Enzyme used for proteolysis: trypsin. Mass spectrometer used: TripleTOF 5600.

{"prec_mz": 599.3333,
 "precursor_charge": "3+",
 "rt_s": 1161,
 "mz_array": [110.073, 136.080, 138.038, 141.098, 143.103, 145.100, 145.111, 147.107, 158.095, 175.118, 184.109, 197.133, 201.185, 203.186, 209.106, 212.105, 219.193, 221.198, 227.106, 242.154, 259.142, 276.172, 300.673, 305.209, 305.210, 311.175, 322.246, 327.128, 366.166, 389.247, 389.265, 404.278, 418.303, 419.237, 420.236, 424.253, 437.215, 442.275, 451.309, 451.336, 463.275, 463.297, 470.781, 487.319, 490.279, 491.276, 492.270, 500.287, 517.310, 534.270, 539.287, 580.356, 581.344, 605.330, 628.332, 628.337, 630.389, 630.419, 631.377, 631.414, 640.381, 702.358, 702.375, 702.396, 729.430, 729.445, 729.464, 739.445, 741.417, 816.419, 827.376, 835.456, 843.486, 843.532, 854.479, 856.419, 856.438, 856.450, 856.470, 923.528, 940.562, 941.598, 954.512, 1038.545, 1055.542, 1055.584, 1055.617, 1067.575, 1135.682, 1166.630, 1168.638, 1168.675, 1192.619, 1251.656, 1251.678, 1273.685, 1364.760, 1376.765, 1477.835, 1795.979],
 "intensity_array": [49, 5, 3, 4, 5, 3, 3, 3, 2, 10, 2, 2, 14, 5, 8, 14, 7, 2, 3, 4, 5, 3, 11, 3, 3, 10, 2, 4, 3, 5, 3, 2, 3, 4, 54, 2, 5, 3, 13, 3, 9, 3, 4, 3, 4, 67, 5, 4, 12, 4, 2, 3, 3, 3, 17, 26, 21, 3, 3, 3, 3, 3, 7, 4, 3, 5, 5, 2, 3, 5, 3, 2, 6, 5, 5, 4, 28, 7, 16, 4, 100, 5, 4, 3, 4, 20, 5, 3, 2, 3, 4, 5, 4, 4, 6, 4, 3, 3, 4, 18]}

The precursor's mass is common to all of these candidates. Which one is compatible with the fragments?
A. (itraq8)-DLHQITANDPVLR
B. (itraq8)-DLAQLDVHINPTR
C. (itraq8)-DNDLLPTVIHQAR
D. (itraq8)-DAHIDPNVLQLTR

Answer: D

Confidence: 99%
Annotated peaks:
175.118: y1
276.172: y2
389.247: y3
517.310: y4
630.389: y5
729.464: y6
940.562: y8
470.781: y8(2+)
1055.584: y9
1168.675: y10
1376.765: y12
420.236: b1
491.276: b2
628.337: b3
741.417: b4
856.450: b5
534.270: b7(2+)
1166.630: b8
158.095: y1-17
259.142: y2-17
500.287: y4-17
923.528: y8-17
1038.545: y9-17
463.275: a2
184.109: internal PN-28
212.105: internal PN
327.128: internal DPN
424.253: internal PNVL
437.215: internal AHID
110.073: immonium H
305.210: intact tag